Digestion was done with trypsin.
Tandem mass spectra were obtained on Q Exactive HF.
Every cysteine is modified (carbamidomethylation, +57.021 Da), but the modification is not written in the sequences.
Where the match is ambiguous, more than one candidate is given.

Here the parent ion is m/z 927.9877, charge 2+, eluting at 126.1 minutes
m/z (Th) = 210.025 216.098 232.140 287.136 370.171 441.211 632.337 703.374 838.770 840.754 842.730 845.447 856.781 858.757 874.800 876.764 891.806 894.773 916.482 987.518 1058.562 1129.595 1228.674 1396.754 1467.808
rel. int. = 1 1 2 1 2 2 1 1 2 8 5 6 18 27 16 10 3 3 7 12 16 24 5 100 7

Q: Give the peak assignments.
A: y2 = 232.140; y6 = 632.337; y7 = 703.374; y9 = 845.447; y10 = 916.482; y11 = 987.518; y12 = 1058.562; y13 = 1129.595; y14 = 1228.674; y16 = 1396.754; y17 = 1467.808; b2 = 216.098; b3 = 287.136; b4-H2O = 370.171; b5-H2O = 441.211

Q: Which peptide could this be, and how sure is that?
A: {"TNATAPAVAAAAAAAATLDGR": "99%"}

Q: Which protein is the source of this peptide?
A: Uncharacterized protein (CHLRE_07g325756v5, A0A2K3DJI2), residues 649 to 669.

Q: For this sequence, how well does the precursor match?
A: The deviation from the calculated m/z of 927.9870 is +0.7 ppm.